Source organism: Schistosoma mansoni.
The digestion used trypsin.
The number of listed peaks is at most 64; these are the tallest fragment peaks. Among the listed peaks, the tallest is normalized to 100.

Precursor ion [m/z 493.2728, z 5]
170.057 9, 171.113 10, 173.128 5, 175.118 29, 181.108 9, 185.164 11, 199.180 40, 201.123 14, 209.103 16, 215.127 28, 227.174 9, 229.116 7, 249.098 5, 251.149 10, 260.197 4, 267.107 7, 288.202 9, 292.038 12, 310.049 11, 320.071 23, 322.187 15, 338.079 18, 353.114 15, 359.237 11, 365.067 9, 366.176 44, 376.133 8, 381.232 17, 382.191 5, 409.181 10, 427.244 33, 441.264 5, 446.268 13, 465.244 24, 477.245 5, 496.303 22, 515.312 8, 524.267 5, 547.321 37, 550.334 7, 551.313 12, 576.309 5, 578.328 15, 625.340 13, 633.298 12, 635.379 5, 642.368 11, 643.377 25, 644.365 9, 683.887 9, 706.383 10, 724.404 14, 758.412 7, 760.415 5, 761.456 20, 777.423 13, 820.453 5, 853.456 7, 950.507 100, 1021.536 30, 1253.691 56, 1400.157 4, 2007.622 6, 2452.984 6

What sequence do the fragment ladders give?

From precursor m/z 493.2728 and charge 5+, the neutral mass comes to 2461.328 Da.

y ions: C-terminus first, starting mass water plus a proton (19.018):
y1 175.118: +156.100 = R
y2 288.202: +113.084 = L/I
y3 359.237: +71.035 = A
y4 496.303: +137.066 = H
y5 625.340: +129.037 = E
y6 724.404: +99.064 = V
y7 853.456: +129.052 = E
y8 950.507: +97.051 = P
y9 1021.536: +71.029 = A
Gap between the last y ion and the whole peptide (MH+): 1440.80 = a gap of unknown composition

b-ion series, N-terminus onward, starting at 1.007 (a proton):
b2 229.116: +228.109 = a gap (could be D + L/I, or E + V, or M + P, in either order)
b3 366.176: +137.060 = H
b4 465.244: +99.068 = V
b5 578.328: +113.084 = L/I
b6 706.383: +128.055 = Q
b7 777.423: +71.040 = A

Between the cleavages of b 777.423 and y 1021.536, by the precursor mass: 664.38 = a gap of unknown composition

Putting the steps together: [228.109 Da]HVLQA[664.38 Da]APEVEHALR. This is not a full sequence. L = Leu or Ile.

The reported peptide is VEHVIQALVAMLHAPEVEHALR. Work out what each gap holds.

The gap of 228.109 is VE, calculated 228.111.
The gap of 664.38 is LVAMLH, calculated 664.373.
Whole peptide: calculated 2461.326 Da, measured 2461.328.

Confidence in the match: confident
Annotated peaks: 171.113 internal VA | 175.118 y1 | 181.108 internal HA-28 | 201.123 a2 | 209.103 internal HA | 229.116 b2 | 249.098 internal EH-18 | 251.149 internal LH | 267.107 internal EH | 288.202 y2 | 322.187 internal LHA | 359.237 y3 | 366.176 b3 | 382.191 internal MLH | 465.244 b4 | 496.303 y4 | 550.334 a5 | 578.328 b5 | 625.340 y5 | 644.365 b12-17(2+) | 706.383 b6 | 724.404 y6 | 777.423 b7 | 853.456 y7 | 950.507 y8 | 1021.536 y9